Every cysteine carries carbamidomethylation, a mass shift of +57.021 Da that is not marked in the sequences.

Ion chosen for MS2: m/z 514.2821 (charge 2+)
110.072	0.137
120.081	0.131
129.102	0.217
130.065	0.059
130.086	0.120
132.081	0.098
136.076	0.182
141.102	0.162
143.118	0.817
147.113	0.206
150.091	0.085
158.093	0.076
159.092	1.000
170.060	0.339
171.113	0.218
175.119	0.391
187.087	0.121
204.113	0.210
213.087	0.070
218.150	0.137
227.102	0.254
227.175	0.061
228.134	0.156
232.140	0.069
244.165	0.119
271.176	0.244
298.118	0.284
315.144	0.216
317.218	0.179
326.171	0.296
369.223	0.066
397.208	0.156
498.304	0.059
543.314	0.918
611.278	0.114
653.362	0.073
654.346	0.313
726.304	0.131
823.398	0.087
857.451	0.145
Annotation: 147.113: y1, 218.150: y2, 317.218: y3, 543.314: y5, 857.451: y7, 171.113: b2, 129.102: y1-H2O, 130.086: y1-NH3, 653.362: y6-H2O, 654.346: y6-NH3, 143.118: a2, 227.102: int(PE), 315.144: int(WQ), 326.171: int(PEV), 397.208: int(PEVA), 159.092: immonium W
Match: AVWQPEVAK
Confidence: very strong
Modified residues: none
Molecular formula: C48H74N12O13
Monoisotopic mass: 1026.5498 Da
Precursor error: -0.2 ppm
Explained intensity: 60%
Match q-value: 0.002
Precursor neutral mass: 1026.550 Da
Residues the ladder does not order: A1-V2, W3-Q4, P5-E6

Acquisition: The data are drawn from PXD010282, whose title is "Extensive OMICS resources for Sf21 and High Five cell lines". Species listed for the study: Spodoptera frugiperda and Trichoplusia ni. Sample conditions: strain: Sf21; material: cells; extract: tryptic peptides, high pH reversed-phase prefractionated; method: MaxQuant Andromeda peak list, HCD FTMS. The sample was digested using trypsin. Processing: isotope clusters collapsed and converted to charge 1; other peaks left as measured.